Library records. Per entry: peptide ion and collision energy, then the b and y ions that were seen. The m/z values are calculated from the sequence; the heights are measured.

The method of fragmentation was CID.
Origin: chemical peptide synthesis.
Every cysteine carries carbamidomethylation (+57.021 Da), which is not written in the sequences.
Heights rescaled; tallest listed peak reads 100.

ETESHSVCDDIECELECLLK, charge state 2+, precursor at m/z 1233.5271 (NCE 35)
(373.281 m/z, 2) "y3",(447.172 m/z, 1) "b4",(533.312 m/z, 25) "y4",(584.231 m/z, 11) "b5",(637.254 m/z, 1) "b11²⁺"
(662.354 m/z, 17) "y5",(671.263 m/z, 12) "b6",(701.775 m/z, 1) "b12²⁺",(711.336 m/z, 2) "y11²⁺",(770.332 m/z, 20) "b7"
(775.438 m/z, 24) "y6",(781.790 m/z, 1) "b13²⁺",(846.312 m/z, 1) "b14²⁺",(898.399 m/z, 4) "y14²⁺",(904.481 m/z, 12) "y7"
(930.362 m/z, 8) "b8",(941.915 m/z, 2) "y15²⁺",(967.375 m/z, 4) "b16²⁺",(1010.445 m/z, 54) "y16²⁺",(1045.389 m/z, 47) "b9"
(1047.390 m/z, 19) "b17²⁺",(1053.961 m/z, 78) "y17²⁺",(1064.511 m/z, 52) "y8",(1118.482 m/z, 18) "y18²⁺",(1160.416 m/z, 52) "b10"
(1160.474 m/z, 52) "b19²⁺",(1169.006 m/z, 13) "y19²⁺",(1193.554 m/z, 59) "y9",(1273.500 m/z, 28) "b11",(1306.638 m/z, 76) "y10"
(1402.543 m/z, 21) "b12",(1421.665 m/z, 74) "y11",(1536.692 m/z, 29) "y12",(1562.573 m/z, 10) "b13",(1691.616 m/z, 9) "b14"
(1696.723 m/z, 100) "y13",(1795.791 m/z, 32) "y14",(1804.700 m/z, 11) "b15",(1882.823 m/z, 61) "y15",(1933.743 m/z, 11) "b16"

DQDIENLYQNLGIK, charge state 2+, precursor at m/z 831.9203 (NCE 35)
(244.093 m/z, 4) "b2",(260.197 m/z, 4) "y2",(317.218 m/z, 27) "y3",(359.120 m/z, 29) "b3",(430.302 m/z, 14) "y4"
(472.204 m/z, 23) "b4",(544.345 m/z, 55) "y5",(601.246 m/z, 29) "b5",(652.864 m/z, 3) "y11²⁺",(672.404 m/z, 76) "y6"
(710.378 m/z, 7) "y12²⁺",(715.289 m/z, 15) "b6",(774.407 m/z, 3) "y13²⁺",(835.467 m/z, 8) "y7",(948.551 m/z, 32) "y8"
(991.437 m/z, 37) "b8",(1062.594 m/z, 88) "y9",(1119.495 m/z, 25) "b9",(1191.637 m/z, 100) "y10",(1233.538 m/z, 10) "b10"
(1304.721 m/z, 17) "y11",(1346.622 m/z, 42) "b11",(1403.644 m/z, 11) "b12",(1419.748 m/z, 20) "y12",(1516.728 m/z, 30) "b13"

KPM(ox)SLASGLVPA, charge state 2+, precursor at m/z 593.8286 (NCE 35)
(187.108 m/z, 30) "y2",(226.155 m/z, 1) "b2",(286.176 m/z, 3) "y3",(322.675 m/z, 1) "b6²⁺",(366.191 m/z, 1) "b7²⁺"
(373.190 m/z, 1) "b3",(399.260 m/z, 1) "y4",(451.244 m/z, 3) "b9²⁺",(456.282 m/z, 1) "y5",(460.222 m/z, 1) "b4"
(500.778 m/z, 21) "b10²⁺",(543.314 m/z, 1) "y6",(549.305 m/z, 10) "b11²⁺",(573.307 m/z, 1) "b5",(614.351 m/z, 1) "y7"
(644.344 m/z, 1) "b6",(727.435 m/z, 1) "y8",(731.376 m/z, 1) "b7",(788.397 m/z, 1) "b8",(814.467 m/z, 1) "y9"
(901.481 m/z, 7) "b9",(961.502 m/z, 1) "y10",(1000.550 m/z, 100) "b10",(1058.555 m/z, 1) "y11"

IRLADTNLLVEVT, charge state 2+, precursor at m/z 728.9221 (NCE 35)
(219.134 m/z, 3) "y2",(270.192 m/z, 2) "b2",(348.177 m/z, 9) "y3",(383.277 m/z, 1) "b3",(392.719 m/z, 1) "b7²⁺"
(447.245 m/z, 5) "y4",(449.261 m/z, 1) "b8²⁺",(454.314 m/z, 2) "b4",(505.803 m/z, 3) "b9²⁺",(555.338 m/z, 10) "b10²⁺"
(560.329 m/z, 5) "y5",(569.341 m/z, 5) "b5",(619.859 m/z, 77) "b11²⁺",(669.393 m/z, 100) "b12²⁺",(672.380 m/z, 1) "y12²⁺"
(673.413 m/z, 2) "y6",(784.431 m/z, 4) "b7",(787.456 m/z, 1) "y7",(888.504 m/z, 2) "y8",(897.515 m/z, 16) "b8"
(1003.531 m/z, 1) "y9",(1010.599 m/z, 26) "b9",(1074.568 m/z, 1) "y10",(1109.668 m/z, 59) "b10",(1187.652 m/z, 1) "y11"
(1238.710 m/z, 26) "b11",(1337.779 m/z, 1) "b12",(1343.753 m/z, 1) "y12"

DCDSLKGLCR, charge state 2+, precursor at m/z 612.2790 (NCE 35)
(175.119 m/z, 1) "y1",(276.065 m/z, 8) "b2",(317.179 m/z, 2) "y5²⁺",(335.150 m/z, 7) "y2",(388.666 m/z, 1) "b7²⁺"
(391.092 m/z, 6) "b3",(417.237 m/z, 12) "y7²⁺",(445.208 m/z, 1) "b8²⁺",(448.234 m/z, 6) "y3",(474.750 m/z, 12) "y8²⁺"
(478.124 m/z, 8) "b4",(505.255 m/z, 58) "y4",(525.223 m/z, 1) "b9²⁺",(554.766 m/z, 100) "y9²⁺",(591.208 m/z, 8) "b5"
(633.350 m/z, 32) "y5",(719.303 m/z, 1) "b6",(746.434 m/z, 9) "y6",(776.324 m/z, 2) "b7",(833.466 m/z, 16) "y7"
(889.408 m/z, 3) "b8",(948.493 m/z, 11) "y8",(1049.439 m/z, 3) "b9"

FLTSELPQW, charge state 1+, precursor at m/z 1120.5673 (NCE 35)
(333.156 m/z, 1) "y2",(362.207 m/z, 1) "b3",(430.208 m/z, 100) "y3",(449.239 m/z, 1) "b4",(543.293 m/z, 15) "y4"
(578.282 m/z, 6) "b5",(672.335 m/z, 2) "y5",(691.366 m/z, 33) "b6",(759.367 m/z, 3) "y6",(788.419 m/z, 3) "b7"
(860.415 m/z, 9) "y7",(916.477 m/z, 28) "b8",(973.499 m/z, 2) "y8"

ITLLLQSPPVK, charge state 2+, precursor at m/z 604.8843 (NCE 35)
(215.139 m/z, 3) "b2",(246.181 m/z, 1) "y2",(264.163 m/z, 1) "y5²⁺",(328.192 m/z, 7) "y6²⁺",(328.223 m/z, 7) "b3"
(343.234 m/z, 3) "y3",(384.734 m/z, 1) "y7²⁺",(440.287 m/z, 100) "y4",(441.276 m/z, 35) "y8²⁺",(441.307 m/z, 35) "b4"
(497.818 m/z, 20) "y9²⁺",(527.319 m/z, 36) "y5",(548.342 m/z, 3) "y10²⁺",(554.391 m/z, 17) "b5",(655.377 m/z, 36) "y6"
(682.450 m/z, 18) "b6",(768.461 m/z, 41) "y7",(769.482 m/z, 64) "b7",(866.535 m/z, 1) "b8",(881.545 m/z, 19) "y8"
(963.587 m/z, 1) "b9",(994.630 m/z, 17) "y9",(1062.656 m/z, 46) "b10",(1095.677 m/z, 2) "y10"

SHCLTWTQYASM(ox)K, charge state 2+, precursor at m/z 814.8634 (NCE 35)
(294.148 m/z, 8) "y2",(372.173 m/z, 1) "y6²⁺",(381.180 m/z, 25) "y3",(385.129 m/z, 57) "b3",(393.174 m/z, 2) "b6²⁺"
(422.697 m/z, 1) "y7²⁺",(452.217 m/z, 13) "y4",(498.213 m/z, 44) "b4",(507.727 m/z, 1) "b8²⁺",(566.261 m/z, 4) "y9²⁺"
(589.258 m/z, 14) "b9²⁺",(599.261 m/z, 32) "b5",(615.281 m/z, 34) "y5",(624.777 m/z, 4) "b10²⁺",(668.293 m/z, 10) "b11²⁺"
(702.818 m/z, 12) "y11²⁺",(741.811 m/z, 9) "b12²⁺",(743.339 m/z, 25) "y6",(771.347 m/z, 32) "y12²⁺",(785.340 m/z, 50) "b6"
(844.387 m/z, 67) "y7",(886.388 m/z, 14) "b7",(1014.446 m/z, 22) "b8",(1030.466 m/z, 67) "y8",(1131.514 m/z, 94) "y9"
(1177.510 m/z, 22) "b9",(1244.598 m/z, 50) "y10",(1248.547 m/z, 39) "b10",(1335.579 m/z, 7) "b11",(1404.629 m/z, 100) "y11"
(1482.614 m/z, 6) "b12"